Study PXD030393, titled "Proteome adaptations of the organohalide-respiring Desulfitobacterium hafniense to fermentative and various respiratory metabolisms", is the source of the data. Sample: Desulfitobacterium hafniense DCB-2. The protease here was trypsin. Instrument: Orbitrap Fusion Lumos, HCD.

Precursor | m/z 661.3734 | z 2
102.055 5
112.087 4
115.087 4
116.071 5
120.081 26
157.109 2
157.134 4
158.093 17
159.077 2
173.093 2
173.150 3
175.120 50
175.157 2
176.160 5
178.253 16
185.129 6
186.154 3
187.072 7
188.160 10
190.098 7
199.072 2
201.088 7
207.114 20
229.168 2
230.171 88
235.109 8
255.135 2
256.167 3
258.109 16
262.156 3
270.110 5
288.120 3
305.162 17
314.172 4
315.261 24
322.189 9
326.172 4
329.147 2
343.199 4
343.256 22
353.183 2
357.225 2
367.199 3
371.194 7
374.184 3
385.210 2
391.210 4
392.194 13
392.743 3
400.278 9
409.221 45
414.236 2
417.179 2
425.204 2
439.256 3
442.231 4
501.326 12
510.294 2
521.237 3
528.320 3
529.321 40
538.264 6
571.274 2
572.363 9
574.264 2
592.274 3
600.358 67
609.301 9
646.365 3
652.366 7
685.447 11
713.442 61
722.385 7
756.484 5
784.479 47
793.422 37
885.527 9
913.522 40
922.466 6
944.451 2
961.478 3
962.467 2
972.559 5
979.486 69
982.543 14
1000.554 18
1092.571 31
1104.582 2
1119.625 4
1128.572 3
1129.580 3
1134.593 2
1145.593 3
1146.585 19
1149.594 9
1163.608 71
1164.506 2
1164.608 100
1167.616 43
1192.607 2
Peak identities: E immonium (102.055), R-NH3 immonium (112.087), F immonium (120.081), y1-H2O (157.109), int(AL-CO) (157.134), y1-NH3 (158.093), int(GE-CO) (159.077), int(EA-CO) (173.093), y1 (175.120), int(AL) (185.129), int(GE) (187.072), int(EA) (201.088), int(SF-CO) (207.114), cleaved tag (230.171), int(SF) (235.109), int(ALA) (256.167), int(GEA) (258.109), int(AES-H2O) (270.110), int(AES) (288.120), y2-NH3 (305.162), int(EAL) (314.172), a1 (315.261), y2 (322.189), b1 (343.256), y6-NH3^2 (353.183), int(GEAL) (371.194), int(EALA) (385.210), y3-H2O (391.210), y3-NH3 (392.194), b2 (400.278), y3 (409.221), a3 (501.326), y4-NH3 (521.237), b3 (529.321), y4 (538.264), a4 (572.363), y5-NH3 (592.274), b4 (600.358), y5 (609.301), prec-H2O^2 (652.366), a5 (685.447), b5 (713.442), y6 (722.385), a6 (756.484), b6 (784.479), y7 (793.422), a7 (885.527), b7 (913.522), y8 (922.466), y9-H2O (961.478), y9-NH3 (962.467), a8 (972.559), y9 (979.486), b8-H2O (982.543), b8 (1000.554)
Match: [TMT6plex]-LGEALAESFR [99%]
Modifications: a TMT 6/10/11-plex tag on the N-terminus
Chemical formula: C56[13C]4H97N14[15N]O18
Calculated mass: 1320.7241 Da
Error: +6.2 ppm
Matched intensity: 69%
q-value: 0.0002
Source protein: Orotate phosphoribosyltransferase (pyrE, B8FT06)
Position in protein: 55-64
Observed mass: 1320.732 Da